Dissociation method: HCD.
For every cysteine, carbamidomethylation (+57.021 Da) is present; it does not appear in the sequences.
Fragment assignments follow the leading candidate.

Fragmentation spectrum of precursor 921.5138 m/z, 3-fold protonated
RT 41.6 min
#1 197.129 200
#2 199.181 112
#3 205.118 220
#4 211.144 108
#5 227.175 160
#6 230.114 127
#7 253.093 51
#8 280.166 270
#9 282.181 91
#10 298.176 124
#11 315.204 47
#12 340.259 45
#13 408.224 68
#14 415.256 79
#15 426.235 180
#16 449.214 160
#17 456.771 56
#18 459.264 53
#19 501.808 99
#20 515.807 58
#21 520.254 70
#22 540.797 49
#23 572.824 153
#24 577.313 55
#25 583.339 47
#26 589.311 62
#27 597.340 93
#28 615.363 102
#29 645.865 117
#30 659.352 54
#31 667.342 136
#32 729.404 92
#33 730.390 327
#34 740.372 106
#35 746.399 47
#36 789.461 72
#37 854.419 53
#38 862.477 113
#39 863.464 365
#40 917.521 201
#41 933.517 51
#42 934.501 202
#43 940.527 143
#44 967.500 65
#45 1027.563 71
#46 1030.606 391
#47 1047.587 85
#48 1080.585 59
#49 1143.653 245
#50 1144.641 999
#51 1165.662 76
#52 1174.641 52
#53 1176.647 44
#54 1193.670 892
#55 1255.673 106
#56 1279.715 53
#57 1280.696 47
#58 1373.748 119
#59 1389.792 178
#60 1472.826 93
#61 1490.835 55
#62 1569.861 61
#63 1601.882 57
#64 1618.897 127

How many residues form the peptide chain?
Residues: 25.

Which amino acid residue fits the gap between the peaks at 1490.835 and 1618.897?
Spacing 128.062 -> glutamine (Q), residue mass 128.059.

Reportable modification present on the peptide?
Yes. On the peptide: deamidation on N21.

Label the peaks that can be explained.
197.129: internal PV; 199.181: a2; 205.118: y2; 211.144: internal PL; 227.175: b2; 230.114: internal TQ; 253.093: internal HN[Deamidated]; 280.166: internal PVT-H2O; 282.181: internal PLA; 298.176: internal PVT; 340.259: b3; 415.256: y4; 426.235: internal LNPT; 449.214: internal PVHN[Deamidated]; 459.264: b8(2+); 515.807: b9(2+); 572.824: y11(2+); 577.313: internal PTHQI; 597.340: b10(2+); 615.363: internal PLAPVH; 645.865: b11(2+); 659.352: internal PVHN[Deamidated]PI; 667.342: y6; 740.372: internal PTHQIY; 789.461: b7; 863.464: y8; 917.521: b8; 934.501: y9; 1030.606: b9; 1047.587: y10; 1144.641: y11; 1174.641: b21(2+); 1176.647: b10-NH3; 1193.670: b10; 1255.673: y12-NH3; 1279.715: b23(2+); 1373.748: y13; 1389.792: b12; 1472.826: y14; 1490.835: b13; 1569.861: y15; 1601.882: b14-NH3; 1618.897: b14

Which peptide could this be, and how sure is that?
LLLNPTHQIYPVTQPLAPVHN[Deamidated]PISV
Match confidence: confident, 99%

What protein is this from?
Beta-casein (CSN2, P05814), residues 202 to 226.